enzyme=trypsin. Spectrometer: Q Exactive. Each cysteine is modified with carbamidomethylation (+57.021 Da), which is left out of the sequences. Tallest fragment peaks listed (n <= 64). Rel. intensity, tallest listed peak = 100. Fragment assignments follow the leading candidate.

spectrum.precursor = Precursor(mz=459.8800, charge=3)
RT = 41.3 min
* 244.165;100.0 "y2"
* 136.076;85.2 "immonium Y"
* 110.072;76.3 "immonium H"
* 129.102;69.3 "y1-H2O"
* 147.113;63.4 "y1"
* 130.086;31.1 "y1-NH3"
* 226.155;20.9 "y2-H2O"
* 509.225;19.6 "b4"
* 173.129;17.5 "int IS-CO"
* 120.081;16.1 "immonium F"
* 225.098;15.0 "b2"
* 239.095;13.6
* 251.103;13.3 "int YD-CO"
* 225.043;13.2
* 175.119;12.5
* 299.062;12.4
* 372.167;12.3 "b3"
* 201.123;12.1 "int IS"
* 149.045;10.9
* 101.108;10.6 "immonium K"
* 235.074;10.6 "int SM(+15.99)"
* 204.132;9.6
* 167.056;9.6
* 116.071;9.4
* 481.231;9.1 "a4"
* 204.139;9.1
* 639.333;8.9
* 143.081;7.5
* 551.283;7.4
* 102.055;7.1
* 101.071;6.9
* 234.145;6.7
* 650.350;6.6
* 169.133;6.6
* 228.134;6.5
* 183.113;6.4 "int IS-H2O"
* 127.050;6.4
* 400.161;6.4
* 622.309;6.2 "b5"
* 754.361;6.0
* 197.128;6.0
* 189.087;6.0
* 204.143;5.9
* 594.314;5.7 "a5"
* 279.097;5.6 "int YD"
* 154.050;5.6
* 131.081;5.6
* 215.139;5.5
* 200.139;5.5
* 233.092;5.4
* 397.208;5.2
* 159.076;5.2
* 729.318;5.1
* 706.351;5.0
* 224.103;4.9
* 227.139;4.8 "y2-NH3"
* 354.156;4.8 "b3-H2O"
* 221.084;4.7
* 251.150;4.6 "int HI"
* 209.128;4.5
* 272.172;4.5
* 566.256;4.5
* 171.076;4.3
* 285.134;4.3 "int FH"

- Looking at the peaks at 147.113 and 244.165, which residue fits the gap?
  The two peaks differ by 97.052; this matches proline (P), residue mass 97.053.

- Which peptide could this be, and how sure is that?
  {"HSFHISM(+15.99)YDPK": "99%"}

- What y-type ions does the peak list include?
  y1 and y2.

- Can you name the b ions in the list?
  b2, b3, b4 and b5.

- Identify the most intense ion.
  m/z: 244.165 | Ion: y2 | Description: the last 2 residues (PK), charge 1+

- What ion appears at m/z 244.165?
  m/z 244.165 is labelled y2, which refers to the last 2 residues (PK), charge 1+.